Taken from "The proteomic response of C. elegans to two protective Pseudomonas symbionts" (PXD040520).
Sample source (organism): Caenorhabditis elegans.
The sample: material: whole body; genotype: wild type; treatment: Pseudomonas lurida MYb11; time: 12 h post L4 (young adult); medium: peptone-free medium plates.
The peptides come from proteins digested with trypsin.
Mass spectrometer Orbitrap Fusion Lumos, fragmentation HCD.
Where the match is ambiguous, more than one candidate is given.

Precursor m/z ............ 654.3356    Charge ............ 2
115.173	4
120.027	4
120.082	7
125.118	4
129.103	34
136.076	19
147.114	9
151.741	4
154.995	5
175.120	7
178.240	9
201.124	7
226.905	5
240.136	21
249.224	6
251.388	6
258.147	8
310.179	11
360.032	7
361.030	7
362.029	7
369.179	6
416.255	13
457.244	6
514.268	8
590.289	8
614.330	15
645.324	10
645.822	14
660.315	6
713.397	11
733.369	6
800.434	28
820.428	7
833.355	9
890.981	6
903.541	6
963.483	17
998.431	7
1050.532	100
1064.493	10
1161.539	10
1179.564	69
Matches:
1. KESYSVYIYR 99%
Modified residues: none
Chemical formula: C61H90N14O18
Theoretical neutral mass: 1306.6558 Da
Share of listed intensity explained: 60%
Residues whose order the peaks leave open: Y7-Y9
Fragment annotation: 136.076: Imm-Y | 175.120: y1 | 240.136: b2-H2O | 258.147: b2 | 590.289: y9++ | 614.330: y4 | 645.324: precursor-H2O++ | 645.822: precursor-NH3++ | 713.397: y5 | 800.434: y6 | 963.483: y7 | 1050.532: y8 | 1161.539: y9-H2O | 1179.564: y9